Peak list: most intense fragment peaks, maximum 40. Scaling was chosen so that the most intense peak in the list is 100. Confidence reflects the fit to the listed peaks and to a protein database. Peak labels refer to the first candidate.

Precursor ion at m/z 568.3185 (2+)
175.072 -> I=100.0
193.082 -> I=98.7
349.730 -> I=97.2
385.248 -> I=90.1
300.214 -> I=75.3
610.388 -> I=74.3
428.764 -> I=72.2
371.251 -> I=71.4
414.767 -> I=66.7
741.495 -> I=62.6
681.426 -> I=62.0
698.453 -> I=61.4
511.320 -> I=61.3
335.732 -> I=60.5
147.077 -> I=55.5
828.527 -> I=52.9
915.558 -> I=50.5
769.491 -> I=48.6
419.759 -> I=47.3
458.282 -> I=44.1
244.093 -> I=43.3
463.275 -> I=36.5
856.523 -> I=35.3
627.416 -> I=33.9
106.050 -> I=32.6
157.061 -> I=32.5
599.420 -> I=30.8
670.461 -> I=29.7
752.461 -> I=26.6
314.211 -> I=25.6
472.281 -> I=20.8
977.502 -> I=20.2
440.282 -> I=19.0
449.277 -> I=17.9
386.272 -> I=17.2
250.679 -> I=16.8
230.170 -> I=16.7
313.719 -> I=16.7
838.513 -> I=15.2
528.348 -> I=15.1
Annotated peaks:
106.05,y1 +S
193.08,y2 +S
386.27,b1 +[TMT6plex]-R
528.35,b3 +AA
627.42,b4 +V
698.45,b5 +A
349.73,b5(2+)
769.49,b6 +A
385.25,b6(2+)
856.52,b7 +S
428.76,b7(2+)
472.28,b8(2+) +S
175.07,y2-H2O
440.28,b2-NH3
511.32,b3-NH3
610.39,b4-NH3
681.43,b5-NH3
752.46,b6-NH3
838.51,b7-H2O
419.76,b7-H2O(2+)
463.28,b8-H2O(2+)
599.42,a4
670.46,a5
741.50,a6
828.53,a7
230.17,tag ion
Suggested sequence: [TMT6plex]-RAAVAASSSS
Confidence: almost certain
Formula: C43[13C]4H83N14[15N]O17; Calculated mass: 1134.6196 Da; Share of listed intensity explained: 68%; Bond coverage: 8 of 9; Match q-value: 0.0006; Observed mass: 1134.622 Da

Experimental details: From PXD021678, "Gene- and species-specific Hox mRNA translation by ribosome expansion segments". Species of origin: Mus musculus. Sample details: strain: C3H/10T1/2; material: cell lysate; extract: 4xS1m aptamer RNA pulldown, RNase A eluate. Proteins were digested with trypsin. Fragment spectra were generated by HCD and measured on LTQ Orbitrap Elite.